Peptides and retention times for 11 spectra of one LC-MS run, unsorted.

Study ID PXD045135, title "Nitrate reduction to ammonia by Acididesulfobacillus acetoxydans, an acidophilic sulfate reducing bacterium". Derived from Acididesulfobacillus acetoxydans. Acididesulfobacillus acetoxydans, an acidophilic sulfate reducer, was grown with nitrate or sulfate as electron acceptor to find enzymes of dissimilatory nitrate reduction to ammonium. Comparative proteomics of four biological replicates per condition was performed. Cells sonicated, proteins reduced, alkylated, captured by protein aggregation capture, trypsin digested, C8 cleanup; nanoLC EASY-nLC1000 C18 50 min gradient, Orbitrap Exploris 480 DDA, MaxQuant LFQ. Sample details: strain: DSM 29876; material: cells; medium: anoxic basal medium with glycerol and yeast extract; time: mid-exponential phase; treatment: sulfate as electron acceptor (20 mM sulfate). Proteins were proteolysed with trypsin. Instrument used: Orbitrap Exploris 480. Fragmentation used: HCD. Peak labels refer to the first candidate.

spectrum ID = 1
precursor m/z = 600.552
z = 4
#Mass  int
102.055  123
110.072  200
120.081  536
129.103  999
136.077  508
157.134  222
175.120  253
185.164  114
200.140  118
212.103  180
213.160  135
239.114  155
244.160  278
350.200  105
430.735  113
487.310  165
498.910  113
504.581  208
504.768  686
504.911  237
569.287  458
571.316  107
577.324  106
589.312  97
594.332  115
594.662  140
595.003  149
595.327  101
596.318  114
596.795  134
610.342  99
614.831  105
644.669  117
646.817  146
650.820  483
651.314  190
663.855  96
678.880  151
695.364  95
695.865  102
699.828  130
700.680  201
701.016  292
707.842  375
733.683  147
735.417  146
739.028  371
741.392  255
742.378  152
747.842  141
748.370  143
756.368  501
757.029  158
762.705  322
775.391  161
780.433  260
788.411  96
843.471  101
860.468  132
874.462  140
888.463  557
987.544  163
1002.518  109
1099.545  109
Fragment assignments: 175.120 = y1 | 487.310 = y4 | 244.160 = y4²⁺ | 504.768 = y9²⁺ | 569.287 = y10²⁺ | 650.820 = y11²⁺ | 707.842 = y12²⁺ | 756.368 = y13²⁺ | 504.581 = y13³⁺ | 700.680 = y18³⁺ | 739.028 = y19³⁺ | 762.705 = y20³⁺ | 741.392 = b7 | 888.463 = b8 | 1099.545 = b10 | 748.370 = y6-NH3 | 157.134 = a2 | 860.468 = a8 | 212.103 = int PN | 102.055 = imm E | 120.081 = imm F | 136.077 = imm Y | 504.911 = y13³⁺ M+1 | 701.016 = y18³⁺ M+1
Peptide matches:
- LADERGVFPNYEGSVYDGVRR [99%]
Eluted at 23.5 min

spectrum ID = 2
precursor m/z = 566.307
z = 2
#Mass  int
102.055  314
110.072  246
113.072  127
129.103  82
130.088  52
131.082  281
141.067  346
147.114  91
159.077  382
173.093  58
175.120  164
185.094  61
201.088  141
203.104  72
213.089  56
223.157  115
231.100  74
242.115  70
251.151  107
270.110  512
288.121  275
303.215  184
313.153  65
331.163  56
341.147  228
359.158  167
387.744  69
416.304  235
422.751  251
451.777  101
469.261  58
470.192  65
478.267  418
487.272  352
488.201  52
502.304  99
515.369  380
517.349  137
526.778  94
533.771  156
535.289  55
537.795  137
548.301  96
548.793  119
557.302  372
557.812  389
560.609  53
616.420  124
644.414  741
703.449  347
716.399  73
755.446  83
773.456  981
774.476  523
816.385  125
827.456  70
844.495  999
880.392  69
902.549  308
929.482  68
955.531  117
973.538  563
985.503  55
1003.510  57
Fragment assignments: 147.114 = y1 | 303.215 = y2 | 416.304 = y3 | 515.369 = y4 | 644.414 = y5 | 773.456 = y6 | 844.495 = y7 | 422.751 = y7²⁺ | 973.538 = y8 | 487.272 = y8²⁺ | 537.795 = y9²⁺ | 159.077 = b2 | 288.121 = b3 | 359.158 = b4 | 488.201 = b5 | 985.503 = b9 | 129.103 = y1-H2O | 130.088 = y1-NH3 | 755.446 = y6-H2O | 955.531 = y8-H2O | 478.267 = y8-H2O²⁺ | 141.067 = b2-H2O | 270.110 = b3-H2O | 341.147 = b4-H2O | 470.192 = b5-H2O | 131.082 = a2 | 331.163 = a4 | 557.302 = parent-H2O²⁺ | 173.093 = int EA-CO | 201.088 = int EA | 102.055 = imm E
Peptide matches:
- GTEAEEVIRK [99%]
Likely also present: ETGAASVTLKR [z=2] - 175.120 = y1 | 231.100 = b2 | 517.349 = y4 | 616.420 = y5 | 703.449 = y6 | 902.549 = y9
Eluted at 8.7 min

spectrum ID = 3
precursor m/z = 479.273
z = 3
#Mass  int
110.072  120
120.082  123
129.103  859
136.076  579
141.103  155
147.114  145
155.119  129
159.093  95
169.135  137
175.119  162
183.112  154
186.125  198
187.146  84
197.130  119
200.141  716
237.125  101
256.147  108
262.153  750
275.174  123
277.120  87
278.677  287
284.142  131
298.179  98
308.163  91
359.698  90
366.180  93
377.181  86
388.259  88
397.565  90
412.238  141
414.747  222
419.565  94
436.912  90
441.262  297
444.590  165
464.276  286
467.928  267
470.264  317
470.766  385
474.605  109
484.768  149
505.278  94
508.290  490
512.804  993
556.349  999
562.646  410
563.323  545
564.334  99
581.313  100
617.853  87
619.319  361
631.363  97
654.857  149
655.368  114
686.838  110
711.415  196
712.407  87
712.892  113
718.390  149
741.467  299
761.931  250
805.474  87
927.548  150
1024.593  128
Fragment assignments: 147.114 = y1 | 275.174 = y3 | 388.259 = y4 | 556.349 = y6 | 278.677 = y6²⁺ | 741.467 = y8 | 927.548 = y9 | 464.276 = y9²⁺ | 1024.593 = y10 | 512.804 = y10²⁺ | 563.323 = y11²⁺ | 441.262 = y13³⁺ | 129.103 = y1-H2O | 200.141 = y2-H2O | 298.179 = int PVT | 581.313 = int PVTPW | 159.093 = imm W
Peptide matches:
- NPVTPWGKPALGAK [90%]
Likely also present: NIYTILRSPHVNKDSR [z=4] - 175.119 = y1 | 262.153 = y2 | 377.181 = y3 | 505.278 = y4 | 619.319 = y5 | 718.390 = y6
Eluted at 18.4 min

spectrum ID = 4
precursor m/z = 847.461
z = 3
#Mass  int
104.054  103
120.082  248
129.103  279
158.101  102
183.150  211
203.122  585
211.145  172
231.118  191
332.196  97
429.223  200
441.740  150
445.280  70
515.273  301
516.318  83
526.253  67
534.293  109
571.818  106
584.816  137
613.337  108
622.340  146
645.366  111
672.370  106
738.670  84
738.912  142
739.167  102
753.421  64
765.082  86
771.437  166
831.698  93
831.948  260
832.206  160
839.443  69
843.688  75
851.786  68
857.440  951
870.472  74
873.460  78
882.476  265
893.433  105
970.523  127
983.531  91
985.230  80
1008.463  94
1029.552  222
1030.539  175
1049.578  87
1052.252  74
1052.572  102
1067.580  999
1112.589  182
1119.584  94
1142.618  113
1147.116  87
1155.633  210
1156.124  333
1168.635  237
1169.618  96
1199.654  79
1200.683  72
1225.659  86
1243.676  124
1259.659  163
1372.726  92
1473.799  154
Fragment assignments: 332.196 = y3 | 445.280 = y4 | 516.318 = y5 | 645.366 = y6 | 857.440 = y8 | 429.223 = y8²⁺ | 970.523 = y9 | 1067.580 = y10 | 534.293 = y10²⁺ | 1168.635 = y11 | 584.816 = y11²⁺ | 1049.578 = y19²⁺ | 1155.633 = y21²⁺ | 231.118 = b2 | 870.472 = b8 | 983.531 = b9 | 1112.589 = b10 | 1259.659 = b11 | 1372.726 = b12 | 1473.799 = b13 | 129.103 = y1-H2O | 839.443 = y8-H2O | 1147.116 = y21-NH3²⁺ | 882.476 = b16-NH3²⁺ | 203.122 = a2 | 183.150 = int PL-CO | 211.145 = int PL | 526.253 = int PDEAL | 104.054 = imm M | 120.082 = imm F | 1156.124 = y21²⁺ M+1
Peptide matches:
- MVPDVRTALEFLTPLPDEALGQK [99%]
Eluted at 45.8 min

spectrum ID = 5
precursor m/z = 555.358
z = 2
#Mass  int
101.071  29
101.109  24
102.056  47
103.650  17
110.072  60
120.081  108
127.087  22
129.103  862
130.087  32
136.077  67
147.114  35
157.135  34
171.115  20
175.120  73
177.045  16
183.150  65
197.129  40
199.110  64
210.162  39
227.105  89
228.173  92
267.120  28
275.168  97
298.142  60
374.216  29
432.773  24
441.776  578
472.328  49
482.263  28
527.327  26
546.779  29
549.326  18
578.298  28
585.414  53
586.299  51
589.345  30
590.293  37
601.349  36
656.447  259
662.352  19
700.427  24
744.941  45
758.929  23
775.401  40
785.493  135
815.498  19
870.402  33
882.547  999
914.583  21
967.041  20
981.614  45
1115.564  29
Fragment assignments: 175.120 = y1 | 472.328 = y4 | 585.414 = y5 | 656.447 = y6 | 785.493 = y7 | 882.547 = y8 | 441.776 = y8²⁺ | 981.614 = y9 | 228.173 = b2 | 432.773 = y8-H2O²⁺ | 210.162 = b2-H2O | 101.109 = a1 | 197.129 = int VP | 199.110 = int PE-CO | 227.105 = int PE | 298.142 = int PEA | 482.263 = int PEALA | 102.056 = imm E
Peptide matches:
- KVPEALAILR [99%]
Eluted at 23.8 min

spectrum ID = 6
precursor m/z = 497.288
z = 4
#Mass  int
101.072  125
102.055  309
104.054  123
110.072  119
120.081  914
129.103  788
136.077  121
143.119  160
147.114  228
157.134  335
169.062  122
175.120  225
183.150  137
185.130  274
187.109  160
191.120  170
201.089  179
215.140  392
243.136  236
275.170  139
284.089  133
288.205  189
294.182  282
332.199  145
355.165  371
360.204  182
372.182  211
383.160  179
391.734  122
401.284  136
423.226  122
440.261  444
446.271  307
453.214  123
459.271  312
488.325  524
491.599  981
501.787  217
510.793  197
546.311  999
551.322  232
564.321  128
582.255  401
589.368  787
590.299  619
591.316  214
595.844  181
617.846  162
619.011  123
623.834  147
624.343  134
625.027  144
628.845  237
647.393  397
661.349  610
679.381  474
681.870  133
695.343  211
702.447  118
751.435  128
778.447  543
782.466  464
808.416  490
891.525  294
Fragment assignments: 175.120 = y1 | 288.205 = y2 | 401.284 = y3 | 488.325 = y4 | 589.368 = y5 | 702.447 = y6 | 751.435 = y13²⁺ | 625.027 = y16³⁺ | 243.136 = b2 | 372.182 = b3 | 215.140 = a2 | 102.055 = imm E
Peptide matches:
- IEELEEKKEGVITSLLR [99%]
Likely also present: QGDVAEIVQKEFK [z=3] - 147.114 = y1 | 294.182 = y2 | 423.226 = y3 | 551.322 = y4 | 679.381 = y5 | 778.447 = y6
Eluted at 25.9 min

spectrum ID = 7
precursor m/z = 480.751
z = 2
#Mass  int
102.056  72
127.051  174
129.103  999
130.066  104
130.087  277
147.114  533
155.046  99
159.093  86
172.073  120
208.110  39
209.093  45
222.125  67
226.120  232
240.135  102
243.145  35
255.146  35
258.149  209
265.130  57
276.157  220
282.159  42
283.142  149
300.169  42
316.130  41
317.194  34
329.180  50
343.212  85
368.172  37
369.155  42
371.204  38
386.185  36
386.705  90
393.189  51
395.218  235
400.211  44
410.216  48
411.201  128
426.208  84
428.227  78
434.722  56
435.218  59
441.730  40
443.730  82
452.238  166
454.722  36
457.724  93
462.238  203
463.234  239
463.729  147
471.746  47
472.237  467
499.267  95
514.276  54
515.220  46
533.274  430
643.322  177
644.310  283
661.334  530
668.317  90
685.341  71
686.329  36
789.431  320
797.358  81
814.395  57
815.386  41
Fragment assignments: 147.114 = y1 | 276.157 = y2 | 462.238 = y3 | 533.274 = y4 | 661.334 = y5 | 789.431 = y6 | 395.218 = y6²⁺ | 452.238 = y7²⁺ | 172.073 = b2 | 300.169 = b3 | 428.227 = b4 | 499.267 = b5 | 685.341 = b6 | 814.395 = b7 | 129.103 = y1-H2O | 130.087 = y1-NH3 | 258.149 = y2-H2O | 643.322 = y5-H2O | 644.310 = y5-NH3 | 386.705 = y6-NH3²⁺ | 443.730 = y7-NH3²⁺ | 155.046 = b2-NH3 | 282.159 = b3-H2O | 283.142 = b3-NH3 | 410.216 = b4-H2O | 411.201 = b4-NH3 | 668.317 = b6-NH3 | 797.358 = b7-NH3 | 471.746 = parent-H2O²⁺ | 472.237 = parent-NH3²⁺ | 243.145 = int NK | 316.130 = int WE | 371.204 = int NKQ | 386.185 = int QAW | 514.276 = int KQAW | 102.056 = imm E | 159.093 = imm W
Peptide matches:
- GNKQAWEK [99%]
Eluted at 6.6 min

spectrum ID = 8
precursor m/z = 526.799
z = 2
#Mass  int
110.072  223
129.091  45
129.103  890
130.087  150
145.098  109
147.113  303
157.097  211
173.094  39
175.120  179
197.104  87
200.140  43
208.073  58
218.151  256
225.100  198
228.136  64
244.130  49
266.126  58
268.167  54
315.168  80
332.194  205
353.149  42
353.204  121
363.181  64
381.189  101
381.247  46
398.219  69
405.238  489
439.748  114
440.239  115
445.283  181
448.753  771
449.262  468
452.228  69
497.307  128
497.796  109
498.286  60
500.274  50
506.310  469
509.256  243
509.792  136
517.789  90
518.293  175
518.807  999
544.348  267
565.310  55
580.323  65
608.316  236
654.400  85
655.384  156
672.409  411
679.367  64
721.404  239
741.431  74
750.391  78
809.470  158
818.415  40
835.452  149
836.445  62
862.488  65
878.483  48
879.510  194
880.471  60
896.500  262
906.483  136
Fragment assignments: 147.113 = y1 | 218.151 = y2 | 332.194 = y3 | 445.283 = y4 | 544.348 = y5 | 672.409 = y6 | 809.470 = y7 | 405.238 = y7²⁺ | 896.500 = y8 | 448.753 = y8²⁺ | 498.286 = y9²⁺ | 157.097 = b2 | 244.130 = b3 | 381.189 = b4 | 509.256 = b5 | 608.316 = b6 | 721.404 = b7 | 835.452 = b8 | 906.483 = b9 | 130.087 = y1-NH3 | 200.140 = y2-H2O | 315.168 = y3-NH3 | 655.384 = y6-NH3 | 878.483 = y8-H2O | 439.748 = y8-H2O²⁺ | 440.239 = y8-NH3²⁺ | 363.181 = b4-H2O | 818.415 = b8-NH3 | 129.103 = a2 | 580.323 = a6 | 517.789 = parent-H2O²⁺ | 518.293 = parent-NH3²⁺ | 197.104 = int SH-CO | 225.100 = int SH | 228.136 = int QV | 266.126 = int HQ | 452.228 = int VSHQ | 110.072 = imm H
Peptide matches:
- GVSHQVLNAK [99%]
Eluted at 6.9 min

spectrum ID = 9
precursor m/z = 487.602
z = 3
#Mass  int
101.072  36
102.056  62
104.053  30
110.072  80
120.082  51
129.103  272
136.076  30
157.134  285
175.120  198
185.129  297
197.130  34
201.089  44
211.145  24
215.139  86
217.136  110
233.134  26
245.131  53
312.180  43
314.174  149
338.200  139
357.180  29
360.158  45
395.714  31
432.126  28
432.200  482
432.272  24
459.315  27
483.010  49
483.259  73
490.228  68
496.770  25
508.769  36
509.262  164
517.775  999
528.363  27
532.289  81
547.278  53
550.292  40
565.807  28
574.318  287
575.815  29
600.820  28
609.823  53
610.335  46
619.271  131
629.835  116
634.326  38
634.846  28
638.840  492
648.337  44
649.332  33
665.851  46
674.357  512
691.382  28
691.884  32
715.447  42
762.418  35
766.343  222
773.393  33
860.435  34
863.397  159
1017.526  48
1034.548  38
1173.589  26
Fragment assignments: 175.120 = y1 | 459.315 = y3 | 338.200 = y5²⁺ | 395.714 = y6²⁺ | 1034.548 = y8 | 517.775 = y8²⁺ | 574.318 = y9²⁺ | 638.840 = y10²⁺ | 674.357 = y11²⁺ | 185.129 = b2 | 314.174 = b3 | 773.393 = y6-NH3 | 1017.526 = y8-NH3 | 508.769 = y8-H2O²⁺ | 509.262 = y8-NH3²⁺ | 565.807 = y9-NH3²⁺ | 629.835 = y10-H2O²⁺ | 665.851 = y11-NH3²⁺ | 157.134 = a2 | 201.089 = int AE | 211.145 = int IP | 217.136 = int PF-CO | 245.131 = int PF | 360.158 = int PFD | 102.056 = imm E | 120.082 = imm F
Peptide matches:
- LAEIPFDSERKR [99%]
Eluted at 14.9 min

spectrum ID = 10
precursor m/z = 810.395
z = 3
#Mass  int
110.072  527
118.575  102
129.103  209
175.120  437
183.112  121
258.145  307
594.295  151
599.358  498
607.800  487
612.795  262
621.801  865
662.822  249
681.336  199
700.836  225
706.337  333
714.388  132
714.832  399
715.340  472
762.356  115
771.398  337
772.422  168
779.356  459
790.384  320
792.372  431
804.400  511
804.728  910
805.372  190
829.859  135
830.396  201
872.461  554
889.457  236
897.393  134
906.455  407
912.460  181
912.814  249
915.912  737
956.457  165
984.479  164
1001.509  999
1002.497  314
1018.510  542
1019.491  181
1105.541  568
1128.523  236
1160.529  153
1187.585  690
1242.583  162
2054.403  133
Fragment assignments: 175.120 = y1 | 599.358 = y6 | 714.388 = y7 | 771.398 = y8 | 872.461 = y9 | 1001.509 = y10 | 1187.585 = y11 | 594.295 = y11²⁺ | 662.822 = y12²⁺ | 706.337 = y13²⁺ | 790.384 = b7 | 889.457 = b8 | 1018.510 = b9 | 1105.541 = b10 | 1242.583 = b11 | 621.801 = b11²⁺ | 714.832 = b12²⁺ | 779.356 = b13²⁺ | 915.912 = b16²⁺ | 984.479 = y10-NH3 | 762.356 = y14-NH3²⁺ | 1128.523 = y21-NH3²⁺ | 612.795 = b11-H2O²⁺ | 804.400 = parent-H2O³⁺ | 804.728 = parent-NH3³⁺ | 110.072 = imm H | 715.340 = b12²⁺ M+1
Peptide matches:
- RLENGGYVESHWETGDAGPAKR [99%]
Eluted at 15.7 min

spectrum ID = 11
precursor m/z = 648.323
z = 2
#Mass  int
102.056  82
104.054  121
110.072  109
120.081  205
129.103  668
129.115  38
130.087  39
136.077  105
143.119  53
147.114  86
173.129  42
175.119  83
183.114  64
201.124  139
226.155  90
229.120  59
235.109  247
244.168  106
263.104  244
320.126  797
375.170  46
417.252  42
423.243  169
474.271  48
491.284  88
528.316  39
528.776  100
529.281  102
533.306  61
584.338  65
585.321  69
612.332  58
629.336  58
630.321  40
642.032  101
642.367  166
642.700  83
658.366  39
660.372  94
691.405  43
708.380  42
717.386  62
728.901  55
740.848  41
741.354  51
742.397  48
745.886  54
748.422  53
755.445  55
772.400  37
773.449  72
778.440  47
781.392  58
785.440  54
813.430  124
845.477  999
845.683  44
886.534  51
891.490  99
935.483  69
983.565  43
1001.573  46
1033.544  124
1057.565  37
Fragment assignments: 147.114 = y1 | 491.284 = y5 | 691.405 = y7 | 748.422 = y8 | 845.477 = y9 | 423.243 = y9²⁺ | 1033.544 = y11 | 263.104 = b2 | 320.126 = b3 | 129.103 = y1-H2O | 130.087 = y1-NH3 | 235.109 = a2 | 173.129 = int SI-CO | 183.114 = int SI-H2O | 201.124 = int SI | 104.054 = imm M | 120.081 = imm F
Peptide matches:
- DFGMPGSISGISK [99%]
Eluted at 28.1 min